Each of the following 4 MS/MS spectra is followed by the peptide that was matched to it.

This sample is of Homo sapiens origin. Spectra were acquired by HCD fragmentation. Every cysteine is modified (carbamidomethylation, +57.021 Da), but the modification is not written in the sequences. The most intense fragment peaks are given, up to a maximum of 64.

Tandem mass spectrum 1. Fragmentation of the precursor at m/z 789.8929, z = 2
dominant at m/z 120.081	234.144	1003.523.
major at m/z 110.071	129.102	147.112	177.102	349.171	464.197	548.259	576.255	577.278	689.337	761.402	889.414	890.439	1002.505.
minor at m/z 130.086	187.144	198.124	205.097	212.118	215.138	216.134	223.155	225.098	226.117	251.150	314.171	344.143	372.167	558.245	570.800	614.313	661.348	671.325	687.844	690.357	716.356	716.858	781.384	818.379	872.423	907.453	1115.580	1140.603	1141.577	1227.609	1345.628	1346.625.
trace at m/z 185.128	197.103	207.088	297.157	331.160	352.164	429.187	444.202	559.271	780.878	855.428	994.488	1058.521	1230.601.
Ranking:
1. FGFSHLEALLDDSK [0.99]
Chemical formula: C72H107N17O23
Labelled peaks:
110.071: H immonium
120.081: F immonium
129.102: y1-H2O
130.086: y1-NH3
147.112: y1
177.102: a2
185.128: internal AL
197.103: internal SH-CO
205.097: b2
207.088: internal SH-H2O
216.134: y2-H2O
223.155: internal HL-CO
225.098: internal SH
234.144: y2
251.150: internal HL
314.171: internal LEA
331.160: y3-H2O
344.143: internal LDD
349.171: y3
352.164: b3
372.167: internal FSH
429.187: internal GFSH
464.197: y4
548.259: a5
558.245: b5-H2O
559.271: y5-H2O
570.800: y10++
576.255: b5
577.278: y5
614.313: y11++
671.325: b6-H2O
687.844: y12++
689.337: b6
690.357: y6
716.356: y13++
716.858: y13++ isotope
761.402: y7
780.878: parent-H2O++
781.384: parent-NH3++
818.379: b7
872.423: y8-H2O
889.414: b8
890.439: y8
1002.505: b9
1003.523: y9
1115.580: b10
1140.603: y10
1227.609: y11
1230.601: b11
1345.628: b12
1346.625: b12 isotope

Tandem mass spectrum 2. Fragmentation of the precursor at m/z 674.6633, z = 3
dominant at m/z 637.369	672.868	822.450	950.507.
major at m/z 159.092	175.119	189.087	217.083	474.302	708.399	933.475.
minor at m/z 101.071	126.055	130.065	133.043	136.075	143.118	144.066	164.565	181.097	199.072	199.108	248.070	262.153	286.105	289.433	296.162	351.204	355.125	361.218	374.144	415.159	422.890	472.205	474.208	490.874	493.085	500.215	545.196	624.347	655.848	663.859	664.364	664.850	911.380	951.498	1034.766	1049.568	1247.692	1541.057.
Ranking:
1. DTSCVNPPTVQNAYIVSR with an M+1 precursor [0.90]
Chemical formula: C85H137N25O30S
Labelled peaks:
101.071: Q immonium
133.043: C(cam) immonium
136.075: Y immonium
175.119: y1
181.097: internal PT-H2O
189.087: a2
199.072: b2-H2O
199.108: internal PT
217.083: b2
248.070: internal SC
262.153: y2
286.105: b3-H2O
296.162: internal PPT
361.218: y3
474.302: y4
545.196: b5-H2O
624.347: y11++
637.369: y5
663.859: y12-H2O++
664.364: y12-NH3++
672.868: y12++
708.399: y6
822.450: y7
933.475: y8-NH3
950.507: y8
1049.568: y9
1247.692: y11

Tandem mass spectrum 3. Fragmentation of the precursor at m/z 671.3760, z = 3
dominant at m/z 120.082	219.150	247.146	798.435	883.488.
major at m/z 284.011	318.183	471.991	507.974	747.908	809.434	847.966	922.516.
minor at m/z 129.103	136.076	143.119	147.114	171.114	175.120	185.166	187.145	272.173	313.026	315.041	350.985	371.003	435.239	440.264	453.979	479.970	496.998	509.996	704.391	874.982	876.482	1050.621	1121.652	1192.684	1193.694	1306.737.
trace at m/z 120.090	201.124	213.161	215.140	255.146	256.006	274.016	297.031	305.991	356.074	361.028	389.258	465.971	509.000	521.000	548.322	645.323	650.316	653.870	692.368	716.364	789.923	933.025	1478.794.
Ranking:
1. FVAVTSTNAAKIFNLYPR [0.99]
Chemical formula: C94H146N24O25
Labelled peaks:
120.082: F immonium
136.076: Y immonium
143.119: internal VA-CO
171.114: internal VA
175.120: y1
201.124: internal VT
219.150: a2
247.146: b2
255.146: y2-NH3
272.173: y2
318.183: b3
389.258: internal KIF
435.239: y3
548.322: y4
653.870: y11++
704.391: y12++
747.908: y13++
789.923: y14-NH3++
798.435: y14++
809.434: y6
847.966: y15++
874.982: y16-NH3++
883.488: y16++
922.516: y7
933.025: y17++
1050.621: y8
1121.652: y9
1192.684: y10
1306.737: y11

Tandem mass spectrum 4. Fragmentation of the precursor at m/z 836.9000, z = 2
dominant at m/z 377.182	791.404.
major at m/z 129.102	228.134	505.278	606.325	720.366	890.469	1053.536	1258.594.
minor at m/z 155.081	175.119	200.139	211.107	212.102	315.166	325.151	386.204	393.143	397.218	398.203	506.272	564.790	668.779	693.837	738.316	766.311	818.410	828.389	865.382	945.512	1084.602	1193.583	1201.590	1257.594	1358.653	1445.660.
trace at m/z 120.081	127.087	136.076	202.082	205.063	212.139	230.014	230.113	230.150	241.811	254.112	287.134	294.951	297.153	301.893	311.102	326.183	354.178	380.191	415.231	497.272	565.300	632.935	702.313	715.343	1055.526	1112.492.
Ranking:
1. LNSTGM(ox)YVANTKPGGF [0.99]
Chemical formula: C73H113N19O24S
Labelled peaks:
120.081: F immonium
127.087: internal PG-CO
136.076: Y immonium
155.081: internal PG
200.139: a2
202.082: internal NS
205.063: internal GM(ox)
211.107: b2-NH3
212.102: internal PGG
212.139: internal TK-H2O
228.134: b2
230.150: internal TK
287.134: internal ANT
297.153: b3-H2O
315.166: b3
377.182: y4
386.204: internal VANT
393.143: internal STGM(ox)
398.203: b4-H2O
415.231: internal ANTK
505.278: y5
606.325: y6
720.366: y7
766.311: b7-NH3
791.404: y8
828.389: parent-NH3++
865.382: b8-NH3
890.469: y9
1053.536: y10
1257.594: y12
1258.594: y12 isotope
1358.653: y13
1445.660: y14